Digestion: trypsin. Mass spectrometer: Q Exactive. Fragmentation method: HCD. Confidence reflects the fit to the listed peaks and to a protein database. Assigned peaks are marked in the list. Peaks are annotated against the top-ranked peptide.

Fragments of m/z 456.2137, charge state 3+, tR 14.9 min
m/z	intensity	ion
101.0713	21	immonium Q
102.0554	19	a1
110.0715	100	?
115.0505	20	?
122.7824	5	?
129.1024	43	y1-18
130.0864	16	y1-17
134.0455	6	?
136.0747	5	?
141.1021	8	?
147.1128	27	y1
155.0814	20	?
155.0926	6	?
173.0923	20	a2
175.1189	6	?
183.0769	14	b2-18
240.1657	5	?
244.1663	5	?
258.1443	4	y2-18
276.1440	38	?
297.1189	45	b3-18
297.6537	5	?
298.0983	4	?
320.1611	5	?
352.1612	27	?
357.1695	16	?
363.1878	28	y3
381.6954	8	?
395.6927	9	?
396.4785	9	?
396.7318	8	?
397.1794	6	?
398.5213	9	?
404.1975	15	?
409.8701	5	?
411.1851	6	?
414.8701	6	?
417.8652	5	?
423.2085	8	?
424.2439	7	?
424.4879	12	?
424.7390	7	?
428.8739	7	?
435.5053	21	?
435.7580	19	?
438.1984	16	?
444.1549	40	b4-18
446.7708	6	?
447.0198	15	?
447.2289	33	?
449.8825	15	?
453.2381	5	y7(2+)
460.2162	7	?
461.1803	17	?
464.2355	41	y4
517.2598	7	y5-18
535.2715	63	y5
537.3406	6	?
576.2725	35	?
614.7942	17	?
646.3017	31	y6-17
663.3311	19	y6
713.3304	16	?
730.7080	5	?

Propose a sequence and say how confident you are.
EANM[Oxidation]K[GG]QATSEK, near certain

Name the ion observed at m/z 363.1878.
m/z 363.1878 is identified as y3, representing the last 3 residues (SEK), charge 1+.

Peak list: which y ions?
y1, y3, y4, y5, y6 and y7.

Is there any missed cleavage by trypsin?
No missed sites.